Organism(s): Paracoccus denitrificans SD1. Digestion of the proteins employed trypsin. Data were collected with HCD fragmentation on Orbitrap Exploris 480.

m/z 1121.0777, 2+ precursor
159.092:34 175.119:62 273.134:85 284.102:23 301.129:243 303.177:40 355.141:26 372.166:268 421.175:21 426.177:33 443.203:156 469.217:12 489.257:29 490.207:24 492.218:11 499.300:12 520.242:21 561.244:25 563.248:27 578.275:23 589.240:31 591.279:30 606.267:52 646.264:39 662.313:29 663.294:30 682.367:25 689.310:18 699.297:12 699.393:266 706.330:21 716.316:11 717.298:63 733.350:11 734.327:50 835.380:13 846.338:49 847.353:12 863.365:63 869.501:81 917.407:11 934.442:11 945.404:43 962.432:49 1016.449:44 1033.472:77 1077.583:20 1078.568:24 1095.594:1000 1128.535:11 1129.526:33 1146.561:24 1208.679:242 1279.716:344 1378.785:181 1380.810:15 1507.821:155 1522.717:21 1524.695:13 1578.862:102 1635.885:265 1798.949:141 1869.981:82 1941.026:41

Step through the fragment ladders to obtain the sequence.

Precursor: m/z 1121.0777; charge: 2+; neutral mass: 2240.141 Da.

y series | from C-terminus | start H2O + H+ (19.018):
y1 175.119: +156.101 = R
y2 303.177: +128.058 = Q
y3 489.257: +186.080 = W
y5 699.393: +210.136 = a gap that fits L/I + P (order open)
y7 869.501: +170.108 = a gap that fits A + V, or G + L/I (order open)
y9 1095.594: +226.093 = a gap that fits E + P (order open)
y10 1208.679: +113.085 = L/I
y11 1279.716: +71.037 = A
y12 1378.785: +99.069 = V
y13 1507.821: +129.036 = E
y14 1578.862: +71.041 = A
y15 1635.885: +57.023 = G
y16 1798.949: +163.064 = Y
y17 1869.981: +71.032 = A
y18 1941.026: +71.045 = A
Final y -> MH+: 300.12 = a gap that fits H + Y, or N + W (order open)

b ladder (N-terminus first), start = proton (1.007):
b2 301.129: +300.122 = a gap that fits H + Y, or N + W (order open)
b3 372.166: +71.037 = A
b4 443.203: +71.037 = A
b5 606.267: +163.064 = Y
b6 663.294: +57.027 = G
b7 734.327: +71.033 = A
b8 863.365: +129.038 = E
b9 962.432: +99.067 = V
b10 1033.472: +71.040 = A
b11 1146.561: +113.089 = L/I

These singly charged ions give only part of the sequence: (300.122 Da)AAYGAEVAL(226.093 Da)(170.108 Da)(210.136 Da)WQR. L is written for L/I.

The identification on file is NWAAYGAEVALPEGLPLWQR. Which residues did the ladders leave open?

NW accounts for the 300.122 gap (calc. 300.122).
PE accounts for the 226.093 gap (calc. 226.095).
GL accounts for the 170.108 gap (calc. 170.106).
PL accounts for the 210.136 gap (calc. 210.137).
Calculated mass 2240.138 Da; observed 2240.141 Da.

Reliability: 99%
Annotation:
175.119  y1
303.177  y2
489.257  y3
699.393  y5
869.501  y7
1095.594  y9
1208.679  y10
1279.716  y11
1378.785  y12
1507.821  y13
1578.862  y14
1635.885  y15
1798.949  y16
1869.981  y17
1941.026  y18
301.129  b2
372.166  b3
443.203  b4
606.267  b5
663.294  b6
734.327  b7
863.365  b8
962.432  b9
1033.472  b10
1146.561  b11
682.367  y5-17
1077.583  y9-18
1078.568  y9-17
284.102  b2-17
355.141  b3-17
426.177  b4-17
589.240  b5-17
646.264  b6-17
716.316  b7-18
717.298  b7-17
846.338  b8-17
945.404  b9-17
1016.449  b10-17
1129.526  b11-17
273.134  a2
578.275  a5
706.330  a7
934.442  a9
421.175  YGAE internal
159.092  Imm-W